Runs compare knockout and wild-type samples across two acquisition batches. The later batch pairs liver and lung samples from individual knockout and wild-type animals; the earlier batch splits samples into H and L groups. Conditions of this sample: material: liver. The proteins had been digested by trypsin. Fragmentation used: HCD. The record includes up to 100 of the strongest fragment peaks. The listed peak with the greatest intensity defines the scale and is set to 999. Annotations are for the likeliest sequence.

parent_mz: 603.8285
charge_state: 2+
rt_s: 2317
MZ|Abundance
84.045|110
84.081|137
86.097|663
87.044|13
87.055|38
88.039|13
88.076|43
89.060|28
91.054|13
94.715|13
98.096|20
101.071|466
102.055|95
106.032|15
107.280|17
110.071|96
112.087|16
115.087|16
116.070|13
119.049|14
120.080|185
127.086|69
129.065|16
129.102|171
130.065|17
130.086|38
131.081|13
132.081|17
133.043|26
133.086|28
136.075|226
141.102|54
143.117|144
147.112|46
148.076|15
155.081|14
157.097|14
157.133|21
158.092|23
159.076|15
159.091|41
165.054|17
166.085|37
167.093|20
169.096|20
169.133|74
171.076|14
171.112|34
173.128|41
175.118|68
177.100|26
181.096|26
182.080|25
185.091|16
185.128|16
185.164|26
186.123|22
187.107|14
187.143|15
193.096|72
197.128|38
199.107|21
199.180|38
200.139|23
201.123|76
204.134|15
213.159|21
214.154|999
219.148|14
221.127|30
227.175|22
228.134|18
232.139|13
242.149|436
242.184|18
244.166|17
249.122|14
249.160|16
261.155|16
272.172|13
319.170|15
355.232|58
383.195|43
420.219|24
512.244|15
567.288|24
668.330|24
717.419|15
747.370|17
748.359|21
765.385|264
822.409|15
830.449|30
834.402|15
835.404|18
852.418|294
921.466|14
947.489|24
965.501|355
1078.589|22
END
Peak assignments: 86.10 (immonium L/I) | 101.07 (a(1)+) | 112.09 (immonium R-NH3) | 120.08 (immonium F) | 129.07 (b(1)+) | 157.10 (int SP-CO) | 158.09 (y(1)-NH3+) | 171.11 (int PT-CO) | 173.13 (int LS-CO) | 175.12 (y(1)+) | 181.10 (int PT-H2O) | 185.09 (int SP) | 199.11 (int PT) | 199.18 (int LL-CO) | 201.12 (int LS) | 214.15 (a(2)+) | 221.13 (int TF-CO) | 227.18 (int LL) | 232.14 (y(2)+) | 242.15 (b(2)+) | 249.12 (int TF) | 319.17 (y(3)+) | 355.23 (b(3)+) | 383.20 (y(7)++) | 420.22 (y(4)+) | 567.29 (y(5)+) | 668.33 (y(6)+) | 747.37 (y(7)-H2O+) | 748.36 (y(7)-NH3+) | 765.39 (y(7)+) | 834.40 (y(8)-H2O+) | 852.42 (y(8)+) | 947.49 (y(9)-H2O+) | 965.50 (y(9)+) | 1078.59 (y(10)+)
Candidate peptides:
1. [Carbamidomethyl]-ALLSPTFTSGR, probability 80%